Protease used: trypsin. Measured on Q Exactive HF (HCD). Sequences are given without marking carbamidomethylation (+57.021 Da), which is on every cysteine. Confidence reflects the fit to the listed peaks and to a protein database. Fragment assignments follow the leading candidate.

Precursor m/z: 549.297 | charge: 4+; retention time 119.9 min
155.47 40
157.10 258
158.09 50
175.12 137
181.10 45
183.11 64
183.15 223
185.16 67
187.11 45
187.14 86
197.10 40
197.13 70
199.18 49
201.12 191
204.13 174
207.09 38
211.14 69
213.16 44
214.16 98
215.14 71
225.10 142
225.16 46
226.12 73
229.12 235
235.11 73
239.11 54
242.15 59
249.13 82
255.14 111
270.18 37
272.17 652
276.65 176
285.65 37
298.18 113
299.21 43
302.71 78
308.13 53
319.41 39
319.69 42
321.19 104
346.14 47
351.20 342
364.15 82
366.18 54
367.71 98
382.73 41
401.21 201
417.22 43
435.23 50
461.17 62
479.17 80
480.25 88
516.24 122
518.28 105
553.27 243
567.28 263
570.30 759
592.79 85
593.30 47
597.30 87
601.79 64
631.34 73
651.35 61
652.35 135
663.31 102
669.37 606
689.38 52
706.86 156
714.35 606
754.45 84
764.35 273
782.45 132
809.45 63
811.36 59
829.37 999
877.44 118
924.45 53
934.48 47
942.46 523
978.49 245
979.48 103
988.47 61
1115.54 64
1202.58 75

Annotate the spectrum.
ion	m/z
y1	175.12
y2	272.17
y3	401.21
y4	516.24
y5	663.31
y6	764.35
y7	877.44
y8	978.49
y9	1115.54
y10	1202.58
y10++	601.79
y12++	706.86
y18+++	689.38
b2	242.15
b5	570.30
b5++	285.65
b6	669.37
b7	782.45
y1-NH3	158.09
y2-NH3	255.14
y10-H2O++	592.79
b5-NH3	553.27
b5-H2O++	276.65
b6-H2O	651.35
b6-NH3	652.35
b7-H2O++	382.73
a2	214.16
a7	754.45
internal LS-H2O	183.11
internal LP-CO	183.15
internal VL-CO	185.16
internal TI-CO	187.14
internal SH-CO	197.10
internal TI-H2O	197.13
internal LS	201.12
internal SH-H2O	207.09
internal LP	211.14
internal VL	213.16
internal TI	215.14
internal SH	225.10
internal HT	239.11
internal TF	249.13
internal PLS	298.18
internal TFD-H2O	346.14
internal TFD	364.15
internal PLSH	435.23

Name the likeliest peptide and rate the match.
QLRGDVLPLSHTITFDEPR, confident

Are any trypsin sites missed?
1, namely after R3.

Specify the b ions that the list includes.
b2, b5, b6 and b7.

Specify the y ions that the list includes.
y1, y2, y3, y4, y5, y6, y7, y8, y9, y10, y12 and y18.

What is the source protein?
Large ribosomal subunit protein eL13 (rpl-13, P91128, Caenorhabditis elegans), residues 149 to 167.